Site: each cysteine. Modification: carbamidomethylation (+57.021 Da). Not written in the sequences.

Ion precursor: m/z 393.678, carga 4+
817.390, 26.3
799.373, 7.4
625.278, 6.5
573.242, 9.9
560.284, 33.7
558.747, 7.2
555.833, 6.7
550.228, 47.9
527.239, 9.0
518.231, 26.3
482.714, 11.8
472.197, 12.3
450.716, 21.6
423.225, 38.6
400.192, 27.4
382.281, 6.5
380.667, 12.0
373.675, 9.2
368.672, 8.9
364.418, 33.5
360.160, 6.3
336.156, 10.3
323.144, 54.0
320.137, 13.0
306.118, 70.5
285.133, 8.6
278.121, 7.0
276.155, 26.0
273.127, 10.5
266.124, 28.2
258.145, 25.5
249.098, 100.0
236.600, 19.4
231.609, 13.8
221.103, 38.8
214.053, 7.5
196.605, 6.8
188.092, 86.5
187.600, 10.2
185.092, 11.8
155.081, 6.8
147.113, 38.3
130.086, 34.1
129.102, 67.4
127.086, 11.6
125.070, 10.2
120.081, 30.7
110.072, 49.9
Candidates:
1) QHGPSTM(+15.99)EQHFEK: 0.99
Elemental formula: C66H98N20O23S
Backbone bonds with an ion: 8 of 12
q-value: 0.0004
Residues the ladder does not order: Q1-H2, P4-T6, E8-Q9
Identified fragments:
817.390, 26.3 = y6
799.373, 7.4 = y6-H2O
625.278, 6.5 = y10++
573.242, 9.9 = ?
560.284, 33.7 = y4
558.747, 7.2 = ?
555.833, 6.7 = ?
550.228, 47.9 = ?
527.239, 9.0 = ?
518.231, 26.3 = ?
482.714, 11.8 = y7++
472.197, 12.3 = ?
450.716, 21.6 = y7-CH4SO++
423.225, 38.6 = y3
400.192, 27.4 = y6-H2O++
382.281, 6.5 = ?
380.667, 12.0 = ?
373.675, 9.2 = ?
368.672, 8.9 = ?
364.418, 33.5 = ?
360.160, 6.3 = ?
336.156, 10.3 = y5-NH3++
323.144, 54.0 = b3
320.137, 13.0 = ?
306.118, 70.5 = b3-NH3
285.133, 8.6 = internal-HF
278.121, 7.0 = ?
276.155, 26.0 = y2
273.127, 10.5 = ?
266.124, 28.2 = b2
258.145, 25.5 = y2-H2O
249.098, 100.0 = b2-NH3
236.600, 19.4 = ?
231.609, 13.8 = ?
221.103, 38.8 = ?
214.053, 7.5 = ?
196.605, 6.8 = ?
188.092, 86.5 = ?
187.600, 10.2 = ?
185.092, 11.8 = internal-PS
155.081, 6.8 = internal-GP
147.113, 38.3 = y1
130.086, 34.1 = y1-NH3
129.102, 67.4 = y1-H2O
127.086, 11.6 = internal-GP-CO
125.070, 10.2 = ?
120.081, 30.7 = immonium F
110.072, 49.9 = immonium H

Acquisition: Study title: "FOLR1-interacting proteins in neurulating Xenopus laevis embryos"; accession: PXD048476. This one is from Xenopus laevis. The proteins had been digested by trypsin. Measured on Q Exactive.